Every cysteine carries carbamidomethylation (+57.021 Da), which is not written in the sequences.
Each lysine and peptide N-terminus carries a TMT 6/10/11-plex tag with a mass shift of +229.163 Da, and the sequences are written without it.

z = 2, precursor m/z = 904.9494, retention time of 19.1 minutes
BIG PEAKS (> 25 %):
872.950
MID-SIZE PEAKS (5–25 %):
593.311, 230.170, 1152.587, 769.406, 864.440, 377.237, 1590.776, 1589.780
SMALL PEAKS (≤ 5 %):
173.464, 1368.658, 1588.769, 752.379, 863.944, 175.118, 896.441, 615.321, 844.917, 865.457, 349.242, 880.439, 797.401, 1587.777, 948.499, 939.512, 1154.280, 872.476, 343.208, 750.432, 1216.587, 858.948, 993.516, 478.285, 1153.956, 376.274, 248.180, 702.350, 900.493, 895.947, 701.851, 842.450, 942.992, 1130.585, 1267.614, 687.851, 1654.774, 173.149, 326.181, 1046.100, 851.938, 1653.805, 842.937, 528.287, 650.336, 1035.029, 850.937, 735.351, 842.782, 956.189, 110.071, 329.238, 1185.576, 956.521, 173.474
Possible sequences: {"FTDGFM(+15.99)IHSGQPAR": 0.99}
PTMs: oxidation on M6
Elemental formula: C77[13C]4H122N21[15N]O23S
Calculated mass: 1807.8878 Da
Precursor mass error: -2.0 ppm
Intensity explained: 71%
Bonds covered: 11 of 13
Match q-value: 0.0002
Source protein: 40S ribosomal protein S3 (CTHT_0026360, G0S6I7)
Position in protein: 155-168
Neutral mass: 1807.884 Da
Order not shown by the fragments: G10-Q11, P12-A13
Peaks accounted for:
175.12: y1
343.21: y3
528.29: y5
615.32: y6
752.38: y7
865.46: y8
1216.59: y11
377.24: b1
478.29: b2
593.31: b3
650.34: b4
797.40: b5
326.18: y3-NH3
735.35: y7-NH3
948.50: y9-CH4SO
1152.59: y11-CH4SO
1267.61: y12-CH4SO
1368.66: y13-CH4SO
880.44: b6-CH4SO
993.52: b7-CH4SO
1130.59: b8-CH4SO
349.24: a1
769.41: a5
872.95: parent-CH4SO(2+)
895.95: parent-H2O(2+)
896.44: parent-NH3(2+)
110.07: immonium H
230.17: cleaved tag

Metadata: Source organism: Thermochaetoides thermophila. Sample details: strain: CGMCC 3.17990; material: mycelium; medium: CCM medium; time: 3 days growth; temperature: 30, 50 and 55 °C mixed in one TMT set; fraction: 14. Digestion: trypsin. Spectra were acquired by HCD fragmentation; the instrument was Q Exactive Plus.